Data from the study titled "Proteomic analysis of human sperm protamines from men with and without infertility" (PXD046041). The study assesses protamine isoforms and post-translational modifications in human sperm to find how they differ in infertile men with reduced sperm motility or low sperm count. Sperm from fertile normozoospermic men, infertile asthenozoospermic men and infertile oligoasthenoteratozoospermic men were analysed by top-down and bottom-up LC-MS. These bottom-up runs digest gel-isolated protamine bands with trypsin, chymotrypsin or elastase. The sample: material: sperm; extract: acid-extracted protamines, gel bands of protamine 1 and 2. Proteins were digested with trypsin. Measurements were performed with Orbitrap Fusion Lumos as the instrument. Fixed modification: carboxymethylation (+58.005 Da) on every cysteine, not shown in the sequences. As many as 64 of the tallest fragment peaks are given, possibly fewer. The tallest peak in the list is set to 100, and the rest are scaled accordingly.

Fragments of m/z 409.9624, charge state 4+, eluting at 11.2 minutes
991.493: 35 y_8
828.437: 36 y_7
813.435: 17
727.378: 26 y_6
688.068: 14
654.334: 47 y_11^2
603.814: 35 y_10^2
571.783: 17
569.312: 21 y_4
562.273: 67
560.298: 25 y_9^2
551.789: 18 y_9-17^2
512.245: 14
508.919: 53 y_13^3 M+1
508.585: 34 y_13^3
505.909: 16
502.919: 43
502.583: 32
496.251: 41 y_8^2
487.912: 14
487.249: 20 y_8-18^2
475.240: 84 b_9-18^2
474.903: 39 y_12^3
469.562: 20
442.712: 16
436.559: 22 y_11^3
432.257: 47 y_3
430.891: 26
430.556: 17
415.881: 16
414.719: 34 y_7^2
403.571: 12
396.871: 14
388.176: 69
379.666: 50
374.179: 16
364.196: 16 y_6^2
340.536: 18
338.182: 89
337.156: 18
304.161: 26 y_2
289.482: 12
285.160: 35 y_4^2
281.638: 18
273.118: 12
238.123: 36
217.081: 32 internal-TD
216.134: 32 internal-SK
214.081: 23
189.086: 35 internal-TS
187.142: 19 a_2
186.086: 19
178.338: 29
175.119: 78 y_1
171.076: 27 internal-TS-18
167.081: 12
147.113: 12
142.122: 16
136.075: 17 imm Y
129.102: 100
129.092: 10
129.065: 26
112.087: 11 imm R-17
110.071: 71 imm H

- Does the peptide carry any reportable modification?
  No modifications to list.

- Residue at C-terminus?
  Arginine (R)

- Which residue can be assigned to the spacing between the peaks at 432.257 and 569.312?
  The observed gap, 137.055, agrees with the residue mass of histidine (H), 137.059.

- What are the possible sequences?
  LTDTSKYTGTHKER (0.99)

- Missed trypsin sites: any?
  Missed cleavage count: 2; located after K6 and K12.

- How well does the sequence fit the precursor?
  The deviation from the calculated m/z of 409.9627 is -0.7 ppm.

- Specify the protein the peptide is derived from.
  Tubulin polymerization-promoting protein family member 2 (TPPP2, P59282), residues 120 to 133.

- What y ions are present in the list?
  y1, y2, y3, y4, y6, y7, y8, y9, y10, y11, y12 and y13.